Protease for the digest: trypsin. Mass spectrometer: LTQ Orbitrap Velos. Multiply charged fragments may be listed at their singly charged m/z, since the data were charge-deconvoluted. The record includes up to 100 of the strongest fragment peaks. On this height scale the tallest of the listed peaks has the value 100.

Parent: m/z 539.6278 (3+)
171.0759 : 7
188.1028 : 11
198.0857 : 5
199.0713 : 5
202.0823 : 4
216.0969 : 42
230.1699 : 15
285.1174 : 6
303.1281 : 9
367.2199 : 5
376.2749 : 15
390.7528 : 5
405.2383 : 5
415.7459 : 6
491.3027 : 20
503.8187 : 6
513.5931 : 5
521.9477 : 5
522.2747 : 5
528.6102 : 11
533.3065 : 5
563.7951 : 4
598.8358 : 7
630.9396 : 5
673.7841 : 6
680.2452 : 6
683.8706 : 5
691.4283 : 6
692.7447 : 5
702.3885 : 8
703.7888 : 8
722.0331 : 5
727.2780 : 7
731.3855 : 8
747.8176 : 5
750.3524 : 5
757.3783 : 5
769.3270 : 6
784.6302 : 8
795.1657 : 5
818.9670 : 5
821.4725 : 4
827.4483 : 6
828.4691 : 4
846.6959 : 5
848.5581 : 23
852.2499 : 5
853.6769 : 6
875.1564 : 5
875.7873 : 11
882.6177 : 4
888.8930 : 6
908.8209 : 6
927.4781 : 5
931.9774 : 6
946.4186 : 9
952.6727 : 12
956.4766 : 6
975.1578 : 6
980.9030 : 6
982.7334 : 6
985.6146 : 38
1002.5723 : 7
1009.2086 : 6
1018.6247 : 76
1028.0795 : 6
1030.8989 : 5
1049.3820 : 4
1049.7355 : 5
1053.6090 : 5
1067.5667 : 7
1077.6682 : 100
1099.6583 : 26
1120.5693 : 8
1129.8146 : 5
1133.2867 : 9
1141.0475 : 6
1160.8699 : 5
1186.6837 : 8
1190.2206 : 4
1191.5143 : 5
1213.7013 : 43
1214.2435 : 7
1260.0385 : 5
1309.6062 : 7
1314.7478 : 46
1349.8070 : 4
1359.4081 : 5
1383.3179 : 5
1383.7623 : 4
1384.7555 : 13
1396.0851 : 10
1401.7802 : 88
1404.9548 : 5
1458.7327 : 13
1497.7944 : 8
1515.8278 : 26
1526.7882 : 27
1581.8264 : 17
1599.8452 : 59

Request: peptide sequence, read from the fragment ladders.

Since the precursor at m/z 539.6278 has charge 3+, its neutral mass is 1615.862 Da.

Reading the y ions from the C-terminus, with water plus a proton (19.018) as the start:
y1 376.2749: +357.2571 = K(+229.16)
y2 491.3027: +115.0278 = D
y3 848.5581: +357.2554 = K(+229.16)
y4 985.6146: +137.0565 = H
y5 1099.6583: +114.0437 = N
y6 1213.7013: +114.0430 = N
y7 1314.7478: +101.0465 = T
y8 1401.7802: +87.0324 = S
y9 1515.8278: +114.0476 = N
The last y ion falls 101.04 short of MH+, which corresponds to T

b-ion series, N-terminus onward, starting at 1.007 (a proton):
b2 216.0969: +215.0896 = perhaps N + T, or Q + S (order unknown)
b3 303.1281: +87.0312 = S
b? 769.3270: +466.1989 = a gap (residues unknown)
From the final b ion to the full peptide (MH+, water subtracted): 829.53 = a gap (residues unknown)

The matched peptide is TNSTNNHK(+229.16)DK(+229.16), calculated mass 1615.868 Da.

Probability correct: 0.99
Marked peaks:
| m/z | ion |
|---|---|
| 188.1028 | a2 |
| 198.0857 | b2-H2O |
| 199.0713 | b2-NH3 |
| 216.0969 | b2 |
| 230.1699 | cleaved tag |
| 285.1174 | b3-H2O |
| 303.1281 | b3 |
| 376.2749 | y1 |
| 491.3027 | y2 |
| 563.7951 | b8++ |
| 598.8358 | y6-NH3++ |
| 769.3270 | b7 |
| 848.5581 | y3 |
| 985.6146 | y4 |
| 1099.6583 | y5 |
| 1213.7013 | y6 |
| 1314.7478 | y7 |
| 1383.7623 | y8-H2O |
| 1384.7555 | y8-NH3 |
| 1401.7802 | y8 |
| 1515.8278 | y9 |